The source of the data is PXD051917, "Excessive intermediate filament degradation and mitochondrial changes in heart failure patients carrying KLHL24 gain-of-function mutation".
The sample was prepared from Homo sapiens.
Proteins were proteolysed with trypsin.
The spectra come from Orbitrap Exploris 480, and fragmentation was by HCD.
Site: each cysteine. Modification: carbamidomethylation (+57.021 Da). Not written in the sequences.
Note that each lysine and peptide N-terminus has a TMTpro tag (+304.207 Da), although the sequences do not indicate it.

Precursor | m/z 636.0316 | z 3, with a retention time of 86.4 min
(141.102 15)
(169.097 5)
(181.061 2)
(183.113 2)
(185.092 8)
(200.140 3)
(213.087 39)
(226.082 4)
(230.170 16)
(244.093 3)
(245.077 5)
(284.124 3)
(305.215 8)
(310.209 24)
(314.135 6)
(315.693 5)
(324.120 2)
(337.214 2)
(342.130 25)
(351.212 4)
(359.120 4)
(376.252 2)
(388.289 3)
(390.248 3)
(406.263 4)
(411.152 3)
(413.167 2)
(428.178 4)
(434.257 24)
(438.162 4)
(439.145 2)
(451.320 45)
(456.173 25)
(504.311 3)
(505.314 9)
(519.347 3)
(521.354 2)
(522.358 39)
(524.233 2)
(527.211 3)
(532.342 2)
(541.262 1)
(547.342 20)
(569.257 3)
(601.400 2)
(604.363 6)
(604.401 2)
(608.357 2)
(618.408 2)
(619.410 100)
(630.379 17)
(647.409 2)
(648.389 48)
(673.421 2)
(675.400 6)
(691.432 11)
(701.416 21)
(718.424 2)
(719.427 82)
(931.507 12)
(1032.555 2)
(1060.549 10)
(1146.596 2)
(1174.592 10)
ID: ELTAPDENIPAK
Match confidence: 99%
Molecular formula: C72[13C]14H142N16[15N]4O27
Monoisotopic mass: 1905.0704 Da
Precursor mass error: +1.3 ppm
Matched intensity: 86%
Bond coverage: 10 of 11
Taxon: Homo sapiens
Measured neutral mass: 1905.073 Da
Order taken from the database: P5-D6
Ions assigned: internal AP-CO (141.102), internal AP (169.097), internal PD-CO (185.092), internal PD (213.087), internal EN-H2O (226.082), internal EN (244.093), internal DE (245.077), internal APD (284.124), whole tag (305.215), y3++ (310.209), internal PDE-H2O (324.120), internal PDE (342.130), internal DEN (359.120), a1 (406.263), internal APDE (413.167), b1 (434.257), y1 (451.320), internal PDEN (456.173), a2 (519.347), y2 (522.358), b2 (547.342), internal PDENI (569.257), y3-H2O (601.400), y3 (619.410), b3-H2O (630.379), b3 (648.389), a4 (691.432), b4-H2O (701.416), b4 (719.427), b6 (931.507), a7 (1032.555), b7 (1060.549), a8 (1146.596), b8 (1174.592)